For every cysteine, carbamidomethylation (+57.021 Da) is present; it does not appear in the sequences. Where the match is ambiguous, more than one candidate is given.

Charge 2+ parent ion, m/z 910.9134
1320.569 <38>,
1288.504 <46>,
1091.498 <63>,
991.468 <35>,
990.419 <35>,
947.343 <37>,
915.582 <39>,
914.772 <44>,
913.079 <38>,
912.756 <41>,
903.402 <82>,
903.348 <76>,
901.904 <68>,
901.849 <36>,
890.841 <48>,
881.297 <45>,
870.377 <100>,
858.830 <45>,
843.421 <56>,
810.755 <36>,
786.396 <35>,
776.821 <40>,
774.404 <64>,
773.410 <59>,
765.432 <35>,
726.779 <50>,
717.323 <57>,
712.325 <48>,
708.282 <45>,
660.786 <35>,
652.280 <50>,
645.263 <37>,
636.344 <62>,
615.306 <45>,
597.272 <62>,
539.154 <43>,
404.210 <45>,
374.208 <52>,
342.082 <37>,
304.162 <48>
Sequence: (pyro)-EYILNDTGCHYVGAAR
Conf.: less likely, 35%
Next best: other - more likely than not, 65%
Neutral mass: 1819.812 Da
Ions assigned:
1320.569 <38> <y12>,
1288.504 <46> <none>,
1091.498 <63> <y10>,
991.468 <35> <none>,
990.419 <35> <none>,
947.343 <37> <none>,
915.582 <39> <none>,
914.772 <44> <none>,
913.079 <38> <none>,
912.756 <41> <none>,
903.402 <82> <none>,
903.348 <76> <none>,
901.904 <68> <precursor-H2O²⁺>,
901.849 <36> <none>,
890.841 <48> <none>,
881.297 <45> <none>,
870.377 <100> <b8-H2O>,
858.830 <45> <none>,
843.421 <56> <none>,
810.755 <36> <none>,
786.396 <35> <none>,
776.821 <40> <none>,
774.404 <64> <none>,
773.410 <59> <y7>,
765.432 <35> <none>,
726.779 <50> <none>,
717.323 <57> <y13²⁺>,
712.325 <48> <b6-H2O>,
708.282 <45> <none>,
660.786 <35> <y12²⁺>,
652.280 <50> <y12-NH3²⁺>,
645.263 <37> <none>,
636.344 <62> <y6>,
615.306 <45> <b5>,
597.272 <62> <none>,
539.154 <43> <none>,
404.210 <45> <none>,
374.208 <52> <y4>,
342.082 <37> <none>,
304.162 <48> <none>

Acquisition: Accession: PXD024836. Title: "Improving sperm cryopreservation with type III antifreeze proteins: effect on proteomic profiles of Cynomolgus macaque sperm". Experimental condition: organism: Macaca fascicularis; material: sperm. Cleavage enzyme: trypsin. Source instrument: timsTOF Pro.